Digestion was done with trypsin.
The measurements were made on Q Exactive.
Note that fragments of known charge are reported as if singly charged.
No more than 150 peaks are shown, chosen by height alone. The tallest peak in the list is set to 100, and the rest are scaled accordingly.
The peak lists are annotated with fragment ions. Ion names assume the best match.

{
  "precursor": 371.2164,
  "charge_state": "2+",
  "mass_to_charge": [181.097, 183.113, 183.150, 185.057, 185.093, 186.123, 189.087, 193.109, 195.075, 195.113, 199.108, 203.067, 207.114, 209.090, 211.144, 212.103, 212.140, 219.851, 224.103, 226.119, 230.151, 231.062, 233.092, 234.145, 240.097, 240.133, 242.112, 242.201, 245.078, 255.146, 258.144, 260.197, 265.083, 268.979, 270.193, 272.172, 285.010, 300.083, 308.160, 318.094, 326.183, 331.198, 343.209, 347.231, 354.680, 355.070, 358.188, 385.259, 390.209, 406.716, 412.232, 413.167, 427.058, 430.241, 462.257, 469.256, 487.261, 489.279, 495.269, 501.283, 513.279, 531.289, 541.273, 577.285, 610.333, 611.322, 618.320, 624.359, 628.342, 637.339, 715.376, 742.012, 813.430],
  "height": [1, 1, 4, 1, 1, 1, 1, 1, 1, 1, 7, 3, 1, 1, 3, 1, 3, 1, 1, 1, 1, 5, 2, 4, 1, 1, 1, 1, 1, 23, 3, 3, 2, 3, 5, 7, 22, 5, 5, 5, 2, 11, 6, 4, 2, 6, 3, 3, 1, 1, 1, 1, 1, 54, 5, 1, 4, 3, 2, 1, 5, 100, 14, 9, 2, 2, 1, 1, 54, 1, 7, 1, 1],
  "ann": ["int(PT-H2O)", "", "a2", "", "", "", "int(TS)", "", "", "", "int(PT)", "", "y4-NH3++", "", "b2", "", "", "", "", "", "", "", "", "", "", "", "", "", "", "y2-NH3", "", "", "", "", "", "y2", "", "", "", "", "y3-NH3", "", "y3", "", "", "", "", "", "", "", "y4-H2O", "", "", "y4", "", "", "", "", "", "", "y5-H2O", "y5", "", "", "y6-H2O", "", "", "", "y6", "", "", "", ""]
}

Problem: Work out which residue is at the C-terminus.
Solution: Residue: arginine (R).

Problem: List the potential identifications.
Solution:
* LPTSAPR, secure, 99%

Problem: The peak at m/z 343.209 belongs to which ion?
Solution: The ion y3 gives the peak at m/z 343.209; it corresponds to the last 3 residues (APR), charge 1+.